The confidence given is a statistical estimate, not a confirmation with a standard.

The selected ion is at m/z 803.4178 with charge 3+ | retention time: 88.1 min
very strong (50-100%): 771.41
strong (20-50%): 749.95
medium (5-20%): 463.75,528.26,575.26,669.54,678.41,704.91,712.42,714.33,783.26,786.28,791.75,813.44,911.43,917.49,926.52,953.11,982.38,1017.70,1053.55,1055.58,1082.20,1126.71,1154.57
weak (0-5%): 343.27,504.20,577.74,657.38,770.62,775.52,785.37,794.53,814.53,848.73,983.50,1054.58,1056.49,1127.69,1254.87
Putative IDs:
* (+229.16)-LQNEVLEAQTAAQAHAEEAR (0.99)
Formula: C98[13C]4H167N30[15N]O36 | Calculated mass: 2407.2295 Da | Cleavages seen: 15 of 19 | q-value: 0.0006 | Neutral mass: 2407.232 Da | Residues whose order the peaks leave open: Q2-E4, V5-L6, A19-R20
Peak identities:
343.27 → b1
463.75 → b6^2
504.20 → y4
575.26 → y5
577.74 → y11^2
669.54 → b10-H2O^2
678.41 → b10^2
704.91 → b11-H2O^2
712.42 → y6
714.33 → b4
783.26 → y7
813.44 → b5 or b13^2
911.43 → y8
917.49 → b15^2
926.52 → b6
953.11 → b16^2
982.38 → y9
983.50 → y9 isotope
1017.70 → b17^2
1053.55 → y10
1054.58 → y10 isotope
1055.58 → b7
1056.49 → b7 isotope
1082.20 → b18^2
1126.71 → b8
1127.69 → b8 isotope
1154.57 → y11

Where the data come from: In terms of species, the sample is from Paratrimastix pyriformis. Recorded for this sample: material: cells; tmt channels: differential centrifugation subcellular fractions (LOPIT). Protease used: trypsin. MS/MS on Orbitrap Fusion, fragmentation by CID. Low-resolution MS/MS; allow 0.5 m/z on fragment masses.